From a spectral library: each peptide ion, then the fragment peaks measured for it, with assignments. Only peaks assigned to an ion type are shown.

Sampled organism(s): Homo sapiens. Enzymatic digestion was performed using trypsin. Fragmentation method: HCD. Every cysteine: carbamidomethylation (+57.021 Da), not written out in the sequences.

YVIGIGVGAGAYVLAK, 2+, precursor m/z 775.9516
pic 129.102 / 55 <y1-H2O>
pic 136.076 / 439 <immonium Y>
pic 147.113 / 59 <y1>
pic 218.150 / 77 <y2>
pic 228.135 / 68 <int(GIG)>
pic 235.145 / 766 <a2>
pic 263.140 / 665 <b2>
pic 270.182 / 72 <int(VIG)>
pic 284.197 / 55 <int(IGI)>
pic 327.204 / 115 <int(GIGV)>
pic 331.235 / 146 <y3>
pic 334.176 / 169 <int(AYV)>
pic 376.223 / 58 <b3>
pic 391.197 / 50 <int(GAYV)>
pic 405.252 / 132 <a4>
pic 412.295 / 72 <y4-H2O>
pic 430.304 / 110 <y4>
pic 433.245 / 376 <b4>
pic 593.367 / 77 <y5>
pic 721.425 / 215 <y7>
pic 792.464 / 149 <y8>
pic 849.485 / 794 <y9>
pic 948.554 / 184 <y10>
pic 1005.575 / 999 <y11>
pic 1118.653 / 129 <y12>
pic 1175.680 / 383 <y13>
pic 1288.760 / 147 <y14>
Estimated confidence: 0.99